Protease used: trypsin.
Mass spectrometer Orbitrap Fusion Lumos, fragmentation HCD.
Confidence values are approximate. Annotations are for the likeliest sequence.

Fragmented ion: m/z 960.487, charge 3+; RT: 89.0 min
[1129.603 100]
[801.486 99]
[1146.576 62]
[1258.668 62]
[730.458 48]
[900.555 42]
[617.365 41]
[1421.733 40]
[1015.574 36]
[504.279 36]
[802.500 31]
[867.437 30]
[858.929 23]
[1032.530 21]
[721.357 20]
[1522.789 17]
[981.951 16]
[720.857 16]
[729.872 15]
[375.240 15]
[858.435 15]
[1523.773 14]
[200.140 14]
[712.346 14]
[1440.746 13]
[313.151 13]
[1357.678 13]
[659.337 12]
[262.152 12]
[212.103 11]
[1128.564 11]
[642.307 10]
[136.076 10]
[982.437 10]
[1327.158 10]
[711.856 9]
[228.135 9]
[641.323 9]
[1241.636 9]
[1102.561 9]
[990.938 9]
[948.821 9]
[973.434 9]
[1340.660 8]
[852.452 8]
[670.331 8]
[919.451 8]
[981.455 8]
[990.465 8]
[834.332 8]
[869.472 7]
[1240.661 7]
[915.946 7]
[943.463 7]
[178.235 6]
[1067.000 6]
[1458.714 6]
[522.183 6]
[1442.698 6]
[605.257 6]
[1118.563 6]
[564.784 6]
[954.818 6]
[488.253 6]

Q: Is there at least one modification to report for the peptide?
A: None to report.

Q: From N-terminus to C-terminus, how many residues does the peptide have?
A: 24 residues long.

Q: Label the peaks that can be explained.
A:
262.152: y2+
375.240: y3+
504.279: y4+
617.365: y5+
730.458: y6+
801.486: y7+
900.555: y8+
1015.574: y9+
1129.603: y10+
1258.668: y11+
1421.733: y12+
1522.789: y13+
867.437: y15++
228.135: b2+
659.337: b5+
869.472: b7+
1032.530: b8+
1146.576: b9+
1357.678: b11+
1458.714: b12+
729.872: b12++
990.465: b16++
1240.661: y11-H2O+
1241.636: y11-NH3+
858.435: y15-H2O++
858.929: y15-NH3++
915.946: y16-NH3++
1102.561: y19-NH3++
641.323: b5-H2O+
642.307: b5-NH3+
852.452: b7-NH3+
1128.564: b9-H2O+
564.784: b9-H2O++
1340.660: b11-NH3+
670.331: b11-H2O++
720.857: b12-H2O++
721.357: b12-NH3++
981.455: b16-H2O++
981.951: b16-NH3++
1067.000: b18-NH3++
200.140: a2+
954.818: prec-NH3+++
212.103: internal NP
313.151: internal PNT
488.253: internal PLYN
522.183: internal YEND
605.257: internal PNTYE
136.076: imm. Y

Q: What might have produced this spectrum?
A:
- QVFFHPLYNPNTYENDVALLELSR - 99%